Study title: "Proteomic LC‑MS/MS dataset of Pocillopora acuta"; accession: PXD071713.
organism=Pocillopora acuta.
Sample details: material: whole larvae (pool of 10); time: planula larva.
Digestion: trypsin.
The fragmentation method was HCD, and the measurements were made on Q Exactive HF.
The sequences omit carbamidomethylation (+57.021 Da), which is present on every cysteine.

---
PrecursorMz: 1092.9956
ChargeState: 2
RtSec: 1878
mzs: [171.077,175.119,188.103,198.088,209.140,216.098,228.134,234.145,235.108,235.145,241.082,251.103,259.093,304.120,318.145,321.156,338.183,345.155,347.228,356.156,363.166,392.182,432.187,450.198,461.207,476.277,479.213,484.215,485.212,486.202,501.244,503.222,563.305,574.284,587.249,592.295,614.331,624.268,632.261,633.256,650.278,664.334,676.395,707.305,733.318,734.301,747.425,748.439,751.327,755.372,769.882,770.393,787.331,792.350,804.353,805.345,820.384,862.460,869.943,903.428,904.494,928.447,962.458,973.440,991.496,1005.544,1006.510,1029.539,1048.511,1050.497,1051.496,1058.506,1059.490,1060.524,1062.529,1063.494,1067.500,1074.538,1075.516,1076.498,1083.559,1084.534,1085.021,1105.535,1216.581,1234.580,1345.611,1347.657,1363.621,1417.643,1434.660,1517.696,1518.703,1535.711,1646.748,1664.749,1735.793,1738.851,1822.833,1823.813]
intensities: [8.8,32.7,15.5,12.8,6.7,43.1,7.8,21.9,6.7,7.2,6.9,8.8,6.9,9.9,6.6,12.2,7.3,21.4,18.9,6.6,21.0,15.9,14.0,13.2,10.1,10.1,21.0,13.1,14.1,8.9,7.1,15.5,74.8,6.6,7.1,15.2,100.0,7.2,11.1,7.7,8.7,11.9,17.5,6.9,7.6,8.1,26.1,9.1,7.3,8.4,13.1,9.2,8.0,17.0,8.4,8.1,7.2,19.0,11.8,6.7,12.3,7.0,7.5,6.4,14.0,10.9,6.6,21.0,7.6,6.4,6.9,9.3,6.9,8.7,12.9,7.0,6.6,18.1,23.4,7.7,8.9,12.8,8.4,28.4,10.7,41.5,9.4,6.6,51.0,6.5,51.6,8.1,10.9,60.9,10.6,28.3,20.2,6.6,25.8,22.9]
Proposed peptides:
1. NTFSAETAEENEDAISELSK, 0.99
Modifications: none
Chemical formula: C90H141N23O40
Theoretical neutral mass: 2183.9706 Da
Cleavages seen: 15 of 19
Peaks accounted for: a2 at 188.103; b2-H2O at 198.088; b2 at 216.098; y2 at 234.145; internal FS at 235.108; internal EE-H2O at 241.082; internal EE at 259.093; b3-H2O at 345.155; y3 at 347.228; b3 at 363.166; b4-H2O at 432.187; b4 at 450.198; b5-H2O at 503.222; y5 at 563.305; b6-H2O at 632.261; b6-NH3 at 633.256; b6 at 650.278; b7-H2O at 733.318; b7-NH3 at 734.301; y7 at 747.425; b7 at 751.327; b8-H2O at 804.353; b8-NH3 at 805.345; y8 at 862.460; y9 at 991.496; y10 at 1105.535; y11-H2O at 1216.581; y11 at 1234.580; y12-H2O at 1345.611; y12 at 1363.621; y13-NH3 at 1417.643; y13 at 1434.660; y14-H2O at 1517.696; y14-H2O+i at 1518.703; y14 at 1535.711; y15-H2O at 1646.748; y15 at 1664.749; y16 at 1735.793; y17 at 1822.833